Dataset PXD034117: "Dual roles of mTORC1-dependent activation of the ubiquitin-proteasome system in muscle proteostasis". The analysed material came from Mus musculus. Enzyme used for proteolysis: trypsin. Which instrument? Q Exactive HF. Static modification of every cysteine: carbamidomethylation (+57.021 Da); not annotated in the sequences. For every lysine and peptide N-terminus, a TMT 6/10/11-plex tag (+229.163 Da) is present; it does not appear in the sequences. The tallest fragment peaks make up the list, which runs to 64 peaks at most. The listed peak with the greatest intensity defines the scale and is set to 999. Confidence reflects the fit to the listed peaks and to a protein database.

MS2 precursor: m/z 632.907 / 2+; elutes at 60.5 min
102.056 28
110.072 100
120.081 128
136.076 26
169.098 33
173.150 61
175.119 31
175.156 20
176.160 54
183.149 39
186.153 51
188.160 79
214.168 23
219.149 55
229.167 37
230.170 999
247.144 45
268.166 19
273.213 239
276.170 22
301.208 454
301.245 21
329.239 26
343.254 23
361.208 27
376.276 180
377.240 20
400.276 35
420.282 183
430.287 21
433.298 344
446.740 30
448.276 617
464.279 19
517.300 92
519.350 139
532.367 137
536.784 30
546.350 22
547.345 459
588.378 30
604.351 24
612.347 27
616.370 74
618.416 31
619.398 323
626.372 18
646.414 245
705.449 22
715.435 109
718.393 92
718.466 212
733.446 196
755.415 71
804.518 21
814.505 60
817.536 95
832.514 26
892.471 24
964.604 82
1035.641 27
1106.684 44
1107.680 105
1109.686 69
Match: AFVVSVGK (99%)
Formula: C54[13C]8H103N11[15N]2O14
Bonds covered: 7 of 7
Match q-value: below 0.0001
Neutral mass: 1263.799 Da
Fragment assignments:
102.056 28 none
110.072 100 none
120.081 128 imm. F
136.076 26 none
169.098 33 none
173.150 61 none
175.119 31 none
175.156 20 none
176.160 54 none
183.149 39 none
186.153 51 none
188.160 79 none
214.168 23 none
219.149 55 internal FV-CO
229.167 37 none
230.170 999 cleaved tag
247.144 45 internal FV
268.166 19 none
273.213 239 a(1)
276.170 22 none
301.208 454 b(1)
301.245 21 none
329.239 26 none
343.254 23 none
361.208 27 none
376.276 180 y(1)
377.240 20 none
400.276 35 none
420.282 183 a(2)
430.287 21 none
433.298 344 y(2)
446.740 30 none
448.276 617 b(2)
464.279 19 none
517.300 92 none
519.350 139 a(3)
532.367 137 y(3)
536.784 30 none
546.350 22 none
547.345 459 b(3)
588.378 30 none
604.351 24 none
612.347 27 none
616.370 74 none
618.416 31 a(4)
619.398 323 y(4)
626.372 18 none
646.414 245 b(4)
705.449 22 a(5)
715.435 109 b(5)-H2O
718.393 92 none
718.466 212 y(5)
733.446 196 b(5)
755.415 71 none
804.518 21 a(6)
814.505 60 b(6)-H2O
817.536 95 y(6)
832.514 26 b(6)
892.471 24 none
964.604 82 y(7)
1035.641 27 none
1106.684 44 none
1107.680 105 none
1109.686 69 none